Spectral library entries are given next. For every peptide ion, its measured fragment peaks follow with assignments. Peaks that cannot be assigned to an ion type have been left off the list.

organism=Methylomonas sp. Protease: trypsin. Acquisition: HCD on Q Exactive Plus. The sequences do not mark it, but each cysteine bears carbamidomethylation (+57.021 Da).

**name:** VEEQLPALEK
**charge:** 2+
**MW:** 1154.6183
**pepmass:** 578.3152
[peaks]
m/z 101.071 I 15 = imm. Q;
m/z 102.055 I 21 = imm. E;
m/z 129.102 I 21 = y(1)-H2O+;
m/z 130.087 I 10 = y(1)-NH3+;
m/z 141.102 I 10 = int PA-CO;
m/z 147.113 I 16 = y(1)+;
m/z 169.097 I 22 = int PA;
m/z 201.123 I 70 = a(2)+;
m/z 229.118 I 41 = b(2)+;
m/z 231.097 I 4 = int EE-CO;
m/z 240.098 I 19 = int EQ-H2O;
m/z 241.081 I 10 = int EE-H2O;
m/z 242.150 I 4 = int QL;
m/z 243.133 I 6 = int LE;
m/z 258.109 I 15 = int EQ;
m/z 258.145 I 12 = y(2)-H2O+;
m/z 259.091 I 4 = int EE;
m/z 276.155 I 11 = y(2)+;
m/z 282.181 I 22 = int LPA;
m/z 358.160 I 4 = b(3)+;
m/z 369.140 I 20 = int EEQ-H2O;
m/z 387.151 I 7 = int EEQ;
m/z 389.239 I 17 = y(3)+;
m/z 411.224 I 24 = int PALE;
m/z 460.278 I 9 = y(4)+;
m/z 557.329 I 100 = y(5)+;
m/z 670.416 I 20 = y(6)+;
m/z 781.444 I 9 = y(7)-NH3+;
m/z 798.474 I 6 = y(7)+;
m/z 909.505 I 5 = y(8)-H2O+;
m/z 927.514 I 14 = y(8)+;
m/z 1056.555 I 6 = y(9)+
ID confidence: very strong, 99%

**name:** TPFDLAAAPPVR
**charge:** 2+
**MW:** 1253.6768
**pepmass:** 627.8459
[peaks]
m/z 120.081 I 70 = imm. F;
m/z 141.102 I 7 = int AP-CO;
m/z 169.097 I 5 = int AP;
m/z 171.113 I 47 = a(2)+;
m/z 175.119 I 38 = y(1)+;
m/z 181.097 I 6 = b(2)-H2O+;
m/z 185.129 I 5 = int LA;
m/z 197.129 I 6 = int PV;
m/z 199.108 I 30 = b(2)+;
m/z 201.124 I 8 = int DL-CO;
m/z 217.134 I 27 = int PF-CO;
m/z 229.117 I 7 = int DL;
m/z 245.129 I 11 = int PF;
m/z 263.103 I 10 = int FD;
m/z 300.154 I 5 = int DLA;
m/z 328.163 I 9 = b(3)-H2O+;
m/z 346.176 I 10 = b(3)+;
m/z 354.213 I 6 = y(3)-NH3+;
m/z 360.155 I 71 = int PFD;
m/z 443.192 I 5 = b(4)-H2O+;
m/z 451.267 I 38 = y(4)-NH3+;
m/z 461.203 I 42 = b(4)+;
m/z 468.293 I 71 = y(4)+;
m/z 473.240 I 10 = int PFDL;
m/z 539.331 I 39 = y(5)+;
m/z 544.277 I 7 = int PFDLA;
m/z 546.293 I 8 = a(5)+;
m/z 556.274 I 7 = b(5)-H2O+;
m/z 574.287 I 5 = b(5)+;
m/z 610.368 I 73 = y(6)+;
m/z 615.310 I 5 = int PFDLAA;
m/z 681.404 I 100 = y(7)+;
m/z 794.488 I 57 = y(8)+;
m/z 909.516 I 55 = y(9)+;
m/z 1056.584 I 43 = y(10)+
ID confidence: very strong, 99%

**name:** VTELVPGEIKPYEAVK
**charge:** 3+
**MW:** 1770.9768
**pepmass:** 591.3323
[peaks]
m/z 102.055 I 9 = imm. E;
m/z 129.102 I 33 = y(1)-H2O+;
m/z 130.086 I 16 = y(1)-NH3+;
m/z 147.113 I 26 = y(1)+;
m/z 155.082 I 14 = int PG;
m/z 173.129 I 49 = a(2)+;
m/z 183.113 I 31 = b(2)-H2O+;
m/z 185.165 I 12 = int LV-CO;
m/z 197.128 I 8 = int VP;
m/z 201.123 I 26 = b(2)+;
m/z 203.103 I 18 = int TE-CO;
m/z 213.087 I 7 = int TE-H2O;
m/z 213.160 I 4 = int LV;
m/z 215.139 I 29 = int EL-CO;
m/z 225.123 I 7 = int EL-H2O;
m/z 231.098 I 51 = int TE;
m/z 243.134 I 38 = int EL;
m/z 246.182 I 8 = y(2)+;
m/z 261.124 I 4 = int PY;
m/z 284.124 I 39 = int PGE;
m/z 312.155 I 15 = b(3)-H2O+;
m/z 317.218 I 8 = y(3)+;
m/z 326.172 I 6 = int TEL-H2O;
m/z 330.165 I 8 = b(3)+;
m/z 344.181 I 38 = int TEL;
m/z 390.167 I 7 = int PYE;
m/z 397.208 I 23 = int PGEI;
m/z 443.249 I 5 = b(4)+;
m/z 446.260 I 5 = y(4)+;
m/z 461.202 I 13 = int PYEA;
m/z 525.304 I 13 = int PGEIK;
m/z 560.270 I 9 = int PYEAV;
m/z 567.315 I 10 = y(10)++;
m/z 615.840 I 100 = y(11)++;
m/z 665.373 I 13 = y(12)++;
m/z 688.366 I 8 = y(6)-H2O+;
m/z 706.376 I 62 = y(6)+;
m/z 834.472 I 19 = y(7)+;
m/z 947.557 I 11 = y(8)+;
m/z 1133.628 I 9 = y(10)+;
m/z 1230.674 I 50 = y(11)+
ID confidence: very strong, 99%

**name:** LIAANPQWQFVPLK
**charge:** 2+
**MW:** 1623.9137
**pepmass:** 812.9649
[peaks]
m/z 101.071 I 27 = imm. Q;
m/z 120.081 I 88 = imm. F;
m/z 129.102 I 51 = y(1)-H2O+;
m/z 130.087 I 30 = y(1)-NH3+;
m/z 147.113 I 71 = y(1)+;
m/z 159.092 I 47 = imm. W;
m/z 199.181 I 100 = a(2)+;
m/z 227.176 I 71 = b(2)+;
m/z 257.125 I 21 = int AAN;
m/z 260.197 I 18 = y(2)+;
m/z 298.213 I 47 = b(3)+;
m/z 357.250 I 86 = y(3)+;
m/z 456.317 I 17 = y(4)+;
m/z 540.255 I 23 = int PQWQ;
m/z 680.411 I 24 = a(7)+;
m/z 687.325 I 22 = int PQWQF;
m/z 691.378 I 20 = b(7)-NH3+;
m/z 708.405 I 76 = b(7)+;
m/z 786.394 I 31 = int PQWQFV;
m/z 1142.639 I 42 = y(9)+
ID confidence: very strong, 99%

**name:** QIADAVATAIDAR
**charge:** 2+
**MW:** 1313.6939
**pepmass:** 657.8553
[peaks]
m/z 101.071 I 19 = a(1)+;
m/z 158.092 I 8 = y(1)-NH3+;
m/z 173.092 I 7 = int AT;
m/z 175.119 I 31 = y(1)+;
m/z 187.071 I 14 = int AD;
m/z 214.155 I 72 = a(2)+;
m/z 224.139 I 17 = b(2)-H2O+;
m/z 225.123 I 10 = b(2)-NH3+;
m/z 242.150 I 18 = b(2)+;
m/z 246.156 I 100 = y(2)+;
m/z 258.108 I 14 = int ADA;
m/z 295.176 I 10 = b(3)-H2O+;
m/z 296.159 I 11 = b(3)-NH3+;
m/z 300.155 I 7 = int IAD;
m/z 313.187 I 7 = b(3)+;
m/z 357.176 I 7 = int ADAV;
m/z 361.183 I 7 = y(3)+;
m/z 410.204 I 18 = b(4)-H2O+;
m/z 411.187 I 36 = b(4)-NH3+;
m/z 428.213 I 8 = b(4)+;
m/z 481.241 I 10 = b(5)-H2O+;
m/z 482.224 I 16 = b(5)-NH3+;
m/z 545.303 I 10 = y(5)+;
m/z 646.352 I 24 = y(6)+;
m/z 648.850 I 9 = prec-H2O++;
m/z 699.378 I 5 = y(7)-H2O+;
m/z 717.388 I 69 = y(7)+;
m/z 816.458 I 32 = y(8)+;
m/z 887.495 I 30 = y(9)+;
m/z 1002.522 I 22 = y(10)+;
m/z 1073.558 I 58 = y(11)+
ID confidence: very strong, 99%

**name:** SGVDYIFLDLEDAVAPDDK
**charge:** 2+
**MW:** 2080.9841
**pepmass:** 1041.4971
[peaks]
m/z 120.081 I 15 = imm. F;
m/z 129.103 I 8 = y(1)-H2O+;
m/z 136.076 I 18 = imm. Y;
m/z 145.061 I 6 = b(2)+;
m/z 169.097 I 8 = int AP;
m/z 233.165 I 6 = int IF-CO;
m/z 244.129 I 15 = b(3)+;
m/z 249.159 I 7 = int YI-CO;
m/z 251.102 I 12 = int DY-CO;
m/z 261.159 I 6 = int IF;
m/z 262.140 I 32 = y(2)+;
m/z 272.125 I 6 = int GVD;
m/z 277.155 I 7 = int YI;
m/z 279.098 I 19 = int DY;
m/z 328.114 I 11 = int PDD;
m/z 341.146 I 13 = b(4)-H2O+;
m/z 359.157 I 34 = b(4)+;
m/z 376.188 I 9 = int FLD;
m/z 377.167 I 10 = y(3)+;
m/z 392.183 I 11 = int DYI;
m/z 399.151 I 8 = int APDD;
m/z 456.208 I 9 = y(4)-H2O+;
m/z 474.220 I 100 = y(4)+;
m/z 494.225 I 18 = a(5)+;
m/z 504.208 I 10 = b(5)-H2O+;
m/z 522.219 I 25 = b(5)+;
m/z 527.247 I 9 = y(5)-H2O+;
m/z 545.257 I 68 = y(5)+;
m/z 607.305 I 7 = a(6)+;
m/z 635.299 I 12 = b(6)+;
m/z 644.324 I 14 = y(6)+;
m/z 715.361 I 16 = y(7)+;
m/z 830.390 I 8 = y(8)+;
m/z 959.433 I 6 = y(9)+;
m/z 1072.516 I 8 = y(10)+;
m/z 1187.544 I 15 = y(11)+;
m/z 1300.629 I 10 = y(12)+;
m/z 1447.700 I 21 = y(13)+
ID confidence: very strong, 99%